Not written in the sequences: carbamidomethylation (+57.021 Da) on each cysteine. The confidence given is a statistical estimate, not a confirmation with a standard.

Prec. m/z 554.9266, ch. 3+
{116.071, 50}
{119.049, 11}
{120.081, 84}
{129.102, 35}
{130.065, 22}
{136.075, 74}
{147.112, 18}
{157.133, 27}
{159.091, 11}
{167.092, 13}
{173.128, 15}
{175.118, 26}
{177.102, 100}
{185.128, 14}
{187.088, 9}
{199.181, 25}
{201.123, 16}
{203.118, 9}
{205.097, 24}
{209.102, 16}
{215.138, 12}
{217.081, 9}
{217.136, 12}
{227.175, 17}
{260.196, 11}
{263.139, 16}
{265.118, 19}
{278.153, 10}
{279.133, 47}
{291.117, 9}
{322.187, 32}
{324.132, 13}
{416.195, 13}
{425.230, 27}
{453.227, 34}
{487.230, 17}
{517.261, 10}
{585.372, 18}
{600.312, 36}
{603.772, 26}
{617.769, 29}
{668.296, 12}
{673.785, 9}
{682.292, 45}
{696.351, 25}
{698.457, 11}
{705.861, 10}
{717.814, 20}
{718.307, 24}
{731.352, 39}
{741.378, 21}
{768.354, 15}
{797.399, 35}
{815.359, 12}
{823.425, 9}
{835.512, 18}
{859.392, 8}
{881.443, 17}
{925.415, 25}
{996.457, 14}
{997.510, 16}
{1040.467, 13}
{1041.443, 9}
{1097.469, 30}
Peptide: KGETFSCMVGHEALP (likely, 70%)
Neutral mass: 1661.758 Da
Annotated peaks: 116.071 (y1), 120.081 (immonium F), 617.769 (b11²⁺), 673.785 (b12-NH3²⁺), 682.292 (b12²⁺), 717.814 (b13²⁺), 1040.467 (b9), 1097.469 (b10)

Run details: organism=Homo sapiens. The sample: material: saliva. Digestion protease: trypsin. The spectra come from Q Exactive, and fragmentation was by HCD.